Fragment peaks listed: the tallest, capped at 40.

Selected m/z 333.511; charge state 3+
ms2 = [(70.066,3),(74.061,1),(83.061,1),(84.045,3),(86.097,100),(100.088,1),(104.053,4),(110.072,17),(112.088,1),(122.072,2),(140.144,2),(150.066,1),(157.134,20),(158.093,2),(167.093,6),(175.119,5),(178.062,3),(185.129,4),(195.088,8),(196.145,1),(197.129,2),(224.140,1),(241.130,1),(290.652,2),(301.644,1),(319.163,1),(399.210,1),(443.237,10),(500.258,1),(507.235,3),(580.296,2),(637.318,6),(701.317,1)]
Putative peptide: IAIGHGQM(+15.99)R (0.95)
Molecular formula: C41H71N15O12S; Monoisotopic mass: 997.5127 Da; Backbone bonds with an ion: 4 of 8; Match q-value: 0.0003
Peak identities: 86.097 (immonium L/I); 157.134 (a2); 110.072 (immonium H); 443.237 (y4-64); 195.088 (int(GH)); 167.093 (int(GH-28)); 637.318 (y6-64); 175.119 (y1); 185.129 (b2); 104.053 (immonium M); 507.235 (y4); 84.045 (immonium Q-17); 158.093 (y1-17); 580.296 (y5-64); 112.088 (immonium R-17); 701.317 (y6)

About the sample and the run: Digestion was done with trypsin. Precursors were fragmented using HCD.